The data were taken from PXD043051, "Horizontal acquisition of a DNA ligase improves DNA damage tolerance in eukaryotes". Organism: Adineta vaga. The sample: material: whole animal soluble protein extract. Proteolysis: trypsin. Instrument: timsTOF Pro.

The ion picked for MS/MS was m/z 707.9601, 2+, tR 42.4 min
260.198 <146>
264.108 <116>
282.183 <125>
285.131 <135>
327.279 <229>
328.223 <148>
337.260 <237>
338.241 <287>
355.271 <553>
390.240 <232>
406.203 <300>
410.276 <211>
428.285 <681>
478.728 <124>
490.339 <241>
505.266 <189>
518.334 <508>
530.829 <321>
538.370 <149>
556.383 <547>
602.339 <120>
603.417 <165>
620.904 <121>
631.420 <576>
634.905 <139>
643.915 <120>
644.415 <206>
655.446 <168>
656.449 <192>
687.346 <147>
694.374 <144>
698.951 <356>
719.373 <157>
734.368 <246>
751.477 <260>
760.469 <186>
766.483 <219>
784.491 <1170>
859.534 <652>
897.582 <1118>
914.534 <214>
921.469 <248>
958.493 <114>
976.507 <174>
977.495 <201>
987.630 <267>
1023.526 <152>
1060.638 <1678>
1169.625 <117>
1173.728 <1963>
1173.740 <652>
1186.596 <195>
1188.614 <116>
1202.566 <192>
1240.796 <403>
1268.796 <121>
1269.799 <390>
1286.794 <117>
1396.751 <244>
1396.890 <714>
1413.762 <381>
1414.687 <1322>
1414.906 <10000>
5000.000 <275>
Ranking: {"KLIYLEVKPALK": 0.99}
Modified residues: none
Formula: C69H119N15O16
Bonds covered: 10 of 11
Order taken from the database: P9-A10
Fragment matches: 260.198 (y2), 282.183 (internal PAL), 327.279 (a3), 328.223 (y6 2+), 337.260 (b3-H2O), 338.241 (b3-NH3), 355.271 (b3), 390.240 (internal LIY), 410.276 (y4-H2O), 428.285 (y4), 490.339 (a4), 505.266 (internal YLEV), 518.334 (b4), 530.829 (y9 2+), 556.383 (y5), 631.420 (b5), 634.905 (b11 2+), 643.915 (y11 2+), 655.446 (y6), 698.951 (prec-H2O 2+), 760.469 (b6), 766.483 (y7-H2O), 784.491 (y7), 859.534 (b7), 897.582 (y8), 987.630 (b8), 1060.638 (y9), 1173.728 (y10), 1268.796 (b11), 1269.799 (y11-NH3), 1286.794 (y11), 1414.906 (prec)